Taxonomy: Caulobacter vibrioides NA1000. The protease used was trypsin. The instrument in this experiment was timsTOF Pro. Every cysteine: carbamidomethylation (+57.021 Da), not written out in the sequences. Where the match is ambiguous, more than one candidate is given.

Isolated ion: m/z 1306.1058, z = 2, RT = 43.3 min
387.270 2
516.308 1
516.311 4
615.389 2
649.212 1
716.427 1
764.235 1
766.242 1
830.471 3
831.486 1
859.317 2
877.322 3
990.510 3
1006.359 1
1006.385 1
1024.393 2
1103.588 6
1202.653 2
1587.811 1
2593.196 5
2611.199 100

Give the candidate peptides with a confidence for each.
EECETDLFGEQAVLCGGTVELVR - firm, 99%

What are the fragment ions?
parent 2611.199, y10 1103.588, y4 516.311, b7 877.322, y8 830.471, y9 990.510, y3 387.270, b8 1024.393, b7-H2O 859.317, y5 615.389, y11 1202.653, y15 1587.811, b6 764.235, b8-H2O 1006.385, b5 649.212, y6 716.427

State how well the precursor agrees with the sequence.
The error is +1.1 ppm, given a calculated m/z of 1306.1044.

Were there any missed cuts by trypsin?
There are none.

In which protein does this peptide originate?
Ketol-acid reductoisomerase (NADP(+)) (ilvC, B8GXW2), residues 186 to 208.